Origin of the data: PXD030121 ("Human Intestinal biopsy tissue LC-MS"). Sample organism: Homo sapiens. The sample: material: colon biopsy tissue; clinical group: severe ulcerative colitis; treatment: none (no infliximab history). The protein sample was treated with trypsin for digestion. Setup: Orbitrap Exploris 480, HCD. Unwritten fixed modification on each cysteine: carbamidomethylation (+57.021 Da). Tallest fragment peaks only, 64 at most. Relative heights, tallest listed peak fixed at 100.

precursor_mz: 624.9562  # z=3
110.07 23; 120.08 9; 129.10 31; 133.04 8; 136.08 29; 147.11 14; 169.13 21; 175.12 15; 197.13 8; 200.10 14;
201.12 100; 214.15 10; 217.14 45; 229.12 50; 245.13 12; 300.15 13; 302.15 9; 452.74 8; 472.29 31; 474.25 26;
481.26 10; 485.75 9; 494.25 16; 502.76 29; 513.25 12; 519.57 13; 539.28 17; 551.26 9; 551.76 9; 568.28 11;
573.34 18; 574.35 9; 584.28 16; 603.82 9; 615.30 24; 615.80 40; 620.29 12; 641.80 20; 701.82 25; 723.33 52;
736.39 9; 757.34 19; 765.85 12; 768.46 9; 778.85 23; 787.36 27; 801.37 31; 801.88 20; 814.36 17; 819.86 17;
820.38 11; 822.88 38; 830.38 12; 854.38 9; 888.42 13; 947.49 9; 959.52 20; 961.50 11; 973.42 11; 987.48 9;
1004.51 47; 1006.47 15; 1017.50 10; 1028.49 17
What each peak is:
175.12	y1
513.25	y7(2+)
584.28	y9(2+)
641.80	y10(2+)
723.33	y11(2+)
787.36	y12(2+)
822.88	y13(2+)
229.12	b2
300.15	b3
778.85	y12-NH3(2+)
814.36	y13-NH3(2+)
201.12	a2
110.07	immonium H
120.08	immonium F
136.08	immonium Y
Top hit: DLAQYDAAHHEEFK[+43.0058]R (0.80)